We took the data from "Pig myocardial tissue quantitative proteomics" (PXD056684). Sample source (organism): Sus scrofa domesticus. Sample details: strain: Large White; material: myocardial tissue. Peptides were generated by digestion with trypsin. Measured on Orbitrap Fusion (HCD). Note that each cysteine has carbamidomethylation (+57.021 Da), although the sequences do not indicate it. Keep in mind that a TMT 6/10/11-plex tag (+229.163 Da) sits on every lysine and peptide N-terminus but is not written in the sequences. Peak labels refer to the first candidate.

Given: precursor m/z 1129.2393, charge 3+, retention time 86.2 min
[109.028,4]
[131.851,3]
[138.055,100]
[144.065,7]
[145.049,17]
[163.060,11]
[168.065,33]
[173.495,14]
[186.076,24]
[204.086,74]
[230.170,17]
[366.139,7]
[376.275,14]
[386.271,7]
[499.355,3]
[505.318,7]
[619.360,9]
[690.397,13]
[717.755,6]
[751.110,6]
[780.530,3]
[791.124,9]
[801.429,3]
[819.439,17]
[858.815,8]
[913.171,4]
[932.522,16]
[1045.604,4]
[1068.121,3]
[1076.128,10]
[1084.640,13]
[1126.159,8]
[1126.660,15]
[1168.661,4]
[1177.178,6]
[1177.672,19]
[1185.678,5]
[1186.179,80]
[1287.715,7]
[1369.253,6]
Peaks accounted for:
376.275 → y1 +K
505.318 → y2 +E
619.360 → y3 +N
690.397 → y4 +A
819.439 → y5 +E
932.522 → y6 +I
1045.604 → y7 +I
386.271 → b1 +R
499.355 → b2 +I
780.530 → b5 +PAI
801.429 → y5-H2O
138.055 → oxonium HexNAc fragment
144.065 → oxonium HexNAc fragment
168.065 → oxonium HexNAc-2H2O
186.076 → oxonium HexNAc-H2O
204.086 → oxonium HexNAc
366.139 → oxonium HexHexNAc
791.124 → Y1+++
858.815 → Y2+++
1084.640 → Y0++
1186.179 → Y1++
1287.715 → Y2++
230.170 → intact tag
Candidate peptides:
1. RIPAIN[+1216.4229]QTIIEANEK as its M+1 isotope (high, 90%)
Elemental formula: C136[13C]8H244N26[15N]2O63
Calculated mass: 3383.6959 Da
Intensity explained: 77%
Cleavages seen: 10 of 14
Observed mass: 3384.696 Da (M+1 peak)